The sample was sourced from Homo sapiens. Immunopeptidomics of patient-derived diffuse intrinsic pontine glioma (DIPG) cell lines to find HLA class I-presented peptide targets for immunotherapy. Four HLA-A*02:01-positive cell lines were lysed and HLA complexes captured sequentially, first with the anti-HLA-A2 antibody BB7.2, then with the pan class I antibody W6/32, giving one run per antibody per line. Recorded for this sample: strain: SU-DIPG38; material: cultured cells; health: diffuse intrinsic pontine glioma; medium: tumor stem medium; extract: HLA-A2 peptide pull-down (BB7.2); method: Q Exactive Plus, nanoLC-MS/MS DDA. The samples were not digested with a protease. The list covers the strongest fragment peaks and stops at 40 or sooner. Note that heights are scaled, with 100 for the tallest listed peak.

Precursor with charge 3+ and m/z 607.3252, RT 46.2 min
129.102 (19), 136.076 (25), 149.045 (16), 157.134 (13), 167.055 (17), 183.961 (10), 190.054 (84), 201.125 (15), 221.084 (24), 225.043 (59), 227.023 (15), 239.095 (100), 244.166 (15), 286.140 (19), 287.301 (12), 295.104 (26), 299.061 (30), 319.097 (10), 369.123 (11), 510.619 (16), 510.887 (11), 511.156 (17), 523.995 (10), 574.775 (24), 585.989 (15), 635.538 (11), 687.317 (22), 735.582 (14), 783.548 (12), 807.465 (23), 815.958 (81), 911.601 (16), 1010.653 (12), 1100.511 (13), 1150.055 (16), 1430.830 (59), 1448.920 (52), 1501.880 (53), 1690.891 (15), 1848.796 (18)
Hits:
1) [Acetyl]-M[Oxidation]EAYEQVQKGPLKLK [90%]
Molecular formula: C81H134N20O25S | Explained intensity: 38% | Bond coverage: 6 of 14 | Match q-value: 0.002 | Source protein: Protein FAM32A (FAM32A, Q9Y421) | Position in protein: 1-15 | Precursor neutral mass: 1818.954 Da
Identified fragments:
129.102 19 y1-H2O
136.076 25 immonium Y
149.045 16 unassigned
157.134 13 unassigned
167.055 17 unassigned
183.961 10 unassigned
190.054 84 b1
201.125 15 unassigned
221.084 24 unassigned
225.043 59 unassigned
227.023 15 unassigned
239.095 100 unassigned
244.166 15 unassigned
286.140 19 unassigned
287.301 12 unassigned
295.104 26 unassigned
299.061 30 unassigned
319.097 10 b2
369.123 11 unassigned
510.619 16 unassigned
510.887 11 unassigned
511.156 17 unassigned
523.995 10 unassigned
574.775 24 unassigned
585.989 15 precursor-CH4SO³⁺
635.538 11 unassigned
687.317 22 unassigned
735.582 14 unassigned
783.548 12 y7
807.465 23 unassigned
815.958 81 y14²⁺
911.601 16 y8
1010.653 12 y9
1100.511 13 unassigned
1150.055 16 unassigned
1430.830 59 y12
1448.920 52 unassigned
1501.880 53 y13
1690.891 15 unassigned
1848.796 18 unassigned